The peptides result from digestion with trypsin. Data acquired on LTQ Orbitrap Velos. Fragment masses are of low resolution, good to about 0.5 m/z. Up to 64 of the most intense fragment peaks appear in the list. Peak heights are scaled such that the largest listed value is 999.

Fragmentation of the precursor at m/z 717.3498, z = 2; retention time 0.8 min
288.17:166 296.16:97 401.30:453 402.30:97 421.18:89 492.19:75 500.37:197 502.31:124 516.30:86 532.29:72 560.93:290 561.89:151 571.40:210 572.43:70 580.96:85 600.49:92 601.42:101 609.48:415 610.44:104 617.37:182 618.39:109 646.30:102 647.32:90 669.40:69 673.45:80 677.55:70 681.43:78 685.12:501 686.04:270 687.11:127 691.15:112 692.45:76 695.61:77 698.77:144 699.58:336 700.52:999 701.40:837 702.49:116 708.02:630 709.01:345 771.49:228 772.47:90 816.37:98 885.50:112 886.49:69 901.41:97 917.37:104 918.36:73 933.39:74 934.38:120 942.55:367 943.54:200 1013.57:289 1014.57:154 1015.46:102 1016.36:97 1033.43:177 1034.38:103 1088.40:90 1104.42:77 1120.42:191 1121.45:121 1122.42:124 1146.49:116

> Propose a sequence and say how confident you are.
SEGM[+15.9949]AGNAEAVILR (prob. 99%)

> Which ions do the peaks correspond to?
288.17 y2+
401.30 y3+
500.37 y4+
571.40 y5+
700.52 y6+
771.49 y7+
885.50 y8+
942.55 y9+
1013.57 y10+
580.96 y11++
609.48 y12++
421.18 b4+
492.19 b5+
934.38 b10+
1033.43 b11+
1146.49 b12+
646.30 b7-NH3+
917.37 b10-NH3+
708.02 parent-H2O++
402.30 y3+ isotope
572.43 y5+ isotope
772.47 y7+ isotope
886.49 y8+ isotope
918.36 b10-NH3+ isotope
943.54 y9+ isotope
1014.57 y10+ isotope
1034.38 b11+ isotope

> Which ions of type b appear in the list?
b4, b5, b10, b11 and b12.

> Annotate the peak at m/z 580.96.
The annotation at m/z 580.96 is y11++, which stands for the last 11 residues (MAGNAEAVILR), charge 2+.

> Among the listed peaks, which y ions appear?
y2, y3, y4, y5, y6, y7, y8, y9, y10, y11 and y12.

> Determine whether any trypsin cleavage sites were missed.
It has none.